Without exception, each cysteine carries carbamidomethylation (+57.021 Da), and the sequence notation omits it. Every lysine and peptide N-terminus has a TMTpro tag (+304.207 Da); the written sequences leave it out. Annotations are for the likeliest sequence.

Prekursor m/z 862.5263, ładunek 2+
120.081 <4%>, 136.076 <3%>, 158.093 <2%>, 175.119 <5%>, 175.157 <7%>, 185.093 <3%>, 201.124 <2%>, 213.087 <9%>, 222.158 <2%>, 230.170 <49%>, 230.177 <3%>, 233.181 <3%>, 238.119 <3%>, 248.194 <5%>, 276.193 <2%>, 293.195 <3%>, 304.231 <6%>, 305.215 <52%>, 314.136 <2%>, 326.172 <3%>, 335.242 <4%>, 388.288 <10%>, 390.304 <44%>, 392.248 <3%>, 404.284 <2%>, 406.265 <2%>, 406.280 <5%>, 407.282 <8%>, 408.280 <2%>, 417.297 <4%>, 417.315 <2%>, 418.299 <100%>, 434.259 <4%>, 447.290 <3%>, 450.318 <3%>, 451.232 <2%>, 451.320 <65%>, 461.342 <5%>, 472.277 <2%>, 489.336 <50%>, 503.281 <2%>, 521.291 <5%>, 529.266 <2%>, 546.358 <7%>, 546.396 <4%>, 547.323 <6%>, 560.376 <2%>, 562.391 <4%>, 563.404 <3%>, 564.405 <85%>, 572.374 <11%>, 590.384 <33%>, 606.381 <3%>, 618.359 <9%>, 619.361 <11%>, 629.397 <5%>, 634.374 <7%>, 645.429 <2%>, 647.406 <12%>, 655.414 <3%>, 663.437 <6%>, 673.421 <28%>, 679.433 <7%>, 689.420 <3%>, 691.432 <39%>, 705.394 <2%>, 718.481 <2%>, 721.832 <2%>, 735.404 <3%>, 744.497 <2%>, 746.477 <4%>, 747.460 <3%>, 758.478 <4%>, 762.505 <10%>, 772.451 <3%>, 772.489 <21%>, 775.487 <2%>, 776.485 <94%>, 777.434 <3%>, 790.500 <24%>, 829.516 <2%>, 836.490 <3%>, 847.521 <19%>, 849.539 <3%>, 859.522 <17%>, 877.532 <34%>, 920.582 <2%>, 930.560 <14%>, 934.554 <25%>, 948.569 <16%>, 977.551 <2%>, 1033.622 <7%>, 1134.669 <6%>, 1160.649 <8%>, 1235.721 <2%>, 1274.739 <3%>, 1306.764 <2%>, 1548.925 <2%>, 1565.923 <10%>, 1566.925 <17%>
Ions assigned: 451.320 -> y1 +K, 564.405 -> y2 +L, 679.433 -> y3 +D, 776.485 -> y4 +P, 847.521 -> y5 +A, 934.554 -> y6 +S, 1033.622 -> y7 +V, 1134.669 -> y8 +T, 1235.721 -> y9 +T, 618.359 -> y9^2, 1306.764 -> y10 +A, 418.299 -> b1 +L, 489.336 -> b2 +A, 590.384 -> b3 +T, 691.432 -> b4 +T, 790.500 -> b5 +V, 877.532 -> b6 +S, 948.569 -> b7 +A, 1160.649 -> b9 +PD, 546.396 -> y2-H2O, 758.478 -> y4-H2O, 829.516 -> y5-H2O, 572.374 -> b3-H2O, 673.421 -> b4-H2O, 772.489 -> b5-H2O, 859.522 -> b6-H2O, 930.560 -> b7-H2O, 390.304 -> a1, 461.342 -> a2, 562.391 -> a3, 663.437 -> a4, 762.505 -> a5, 849.539 -> a6, 185.093 -> internal PD-CO, 201.124 -> internal TV, 213.087 -> internal PD, 326.172 -> internal PDL, 305.215 -> intact tag
Putative IDs:
#1 LATTVSAPDLK (secure, 99%)
Theoretical neutral mass: 1723.0377 Da
Matched intensity: 75%
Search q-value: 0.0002
Organism: Rattus norvegicus
Order not fixed by the main ion series: none

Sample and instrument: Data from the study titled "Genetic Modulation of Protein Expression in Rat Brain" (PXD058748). The material is from Rattus norvegicus. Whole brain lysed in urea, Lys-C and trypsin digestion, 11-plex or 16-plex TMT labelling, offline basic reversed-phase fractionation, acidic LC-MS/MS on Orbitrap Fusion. Recorded for this sample: material: whole brain. Protein cleavage by trypsin. Instrument = Orbitrap Fusion; fragmentation = HCD.